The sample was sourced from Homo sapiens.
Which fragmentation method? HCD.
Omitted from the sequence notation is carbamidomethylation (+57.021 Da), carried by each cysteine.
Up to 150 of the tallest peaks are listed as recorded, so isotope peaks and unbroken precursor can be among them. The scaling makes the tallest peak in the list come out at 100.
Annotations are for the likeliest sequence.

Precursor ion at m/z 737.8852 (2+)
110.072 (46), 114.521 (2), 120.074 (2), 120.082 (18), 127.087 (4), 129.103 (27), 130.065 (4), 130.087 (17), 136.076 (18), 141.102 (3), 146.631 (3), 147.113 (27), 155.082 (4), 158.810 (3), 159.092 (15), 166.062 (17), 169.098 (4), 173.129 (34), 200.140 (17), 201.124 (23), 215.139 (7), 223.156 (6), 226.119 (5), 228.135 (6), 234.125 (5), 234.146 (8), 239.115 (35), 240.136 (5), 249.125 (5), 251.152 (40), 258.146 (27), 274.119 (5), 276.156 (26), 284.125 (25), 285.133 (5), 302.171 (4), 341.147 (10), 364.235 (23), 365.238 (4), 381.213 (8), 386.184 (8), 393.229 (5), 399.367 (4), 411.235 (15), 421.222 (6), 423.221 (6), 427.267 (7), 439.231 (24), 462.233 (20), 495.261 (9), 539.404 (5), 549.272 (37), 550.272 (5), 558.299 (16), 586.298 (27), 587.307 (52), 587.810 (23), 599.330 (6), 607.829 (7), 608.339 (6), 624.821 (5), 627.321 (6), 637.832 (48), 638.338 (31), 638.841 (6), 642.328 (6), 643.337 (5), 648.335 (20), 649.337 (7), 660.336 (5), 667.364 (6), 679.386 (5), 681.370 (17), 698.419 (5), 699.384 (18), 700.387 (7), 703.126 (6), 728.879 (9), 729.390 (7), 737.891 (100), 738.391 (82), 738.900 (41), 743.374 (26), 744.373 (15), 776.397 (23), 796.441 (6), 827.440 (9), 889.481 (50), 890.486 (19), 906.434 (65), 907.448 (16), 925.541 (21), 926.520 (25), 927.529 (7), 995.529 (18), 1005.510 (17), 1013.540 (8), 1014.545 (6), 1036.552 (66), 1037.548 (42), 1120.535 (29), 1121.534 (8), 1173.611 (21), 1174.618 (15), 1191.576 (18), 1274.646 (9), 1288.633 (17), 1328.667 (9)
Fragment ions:
mz,ion
147.113,y1
276.156,y2
462.233,y3
549.272,y4
648.335,y5
776.397,y6
889.481,y7
1036.552,y8
1173.611,y9
587.307,y9^2
1274.646,y10
637.832,y10^2
201.124,b2
302.171,b3
439.231,b4
586.298,b5
699.384,b6
827.440,b7
926.520,b8
1013.540,b9
1328.667,b11
129.103,y1-18
130.087,y1-17
258.146,y2-18
421.222,b4-18
681.370,b6-18
995.529,b9-18
173.129,a2
411.235,a4
728.879,precursor-18^2
737.891,precursor^2
200.140,internal QV-28
215.139,internal IT
228.135,internal QV
239.115,internal TH
274.119,internal SW
285.133,internal HF
386.184,internal THF
110.072,imm(H)
120.082,imm(F)
159.092,imm(W)
550.272,y4 isotope
587.810,y9^2 isotope
638.338,y10^2 isotope
638.841,y10^2 2nd isotope
649.337,y5 isotope
700.387,b6 isotope
738.391,precursor^2 isotope
890.486,y7 isotope
927.529,b8 isotope
1014.545,b9 isotope
1037.548,y8 isotope
1174.618,y9 isotope
Suggested sequence: SITHFLQVSWEK
Match probability: 0.99
PTMs: none
Molecular formula: C69H103N17O19
Error: -3.9 ppm
Bonds covered: 10 of 11
Organism: Homo sapiens